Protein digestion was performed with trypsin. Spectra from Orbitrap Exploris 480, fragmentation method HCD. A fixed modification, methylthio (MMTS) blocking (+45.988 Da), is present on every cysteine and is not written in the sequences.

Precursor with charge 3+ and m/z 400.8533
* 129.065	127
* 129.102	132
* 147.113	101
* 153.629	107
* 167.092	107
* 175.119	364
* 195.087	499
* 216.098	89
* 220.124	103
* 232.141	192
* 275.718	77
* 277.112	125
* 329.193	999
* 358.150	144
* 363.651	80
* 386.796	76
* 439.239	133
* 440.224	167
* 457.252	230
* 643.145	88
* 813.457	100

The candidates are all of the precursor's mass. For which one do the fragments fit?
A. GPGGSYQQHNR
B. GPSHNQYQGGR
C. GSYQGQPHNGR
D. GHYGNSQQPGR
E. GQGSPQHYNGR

Option D. Counting the matched b and y ions gives 1 for A, 2 for B, 2 for C, 6 for D and 2 for E.

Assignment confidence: firm, 99%
Identified fragments: 175.119 [y1 +R]; 232.141 [y2 +G]; 329.193 [y3 +P]; 457.252 [y4 +Q]; 195.087 [b2 +GH]; 358.150 [b3 +Y]; 439.239 [y4-H2O]; 440.224 [y4-NH3]; 363.651 [b7-H2O 2+]; 167.092 [a2]; 216.098 [internal SQ]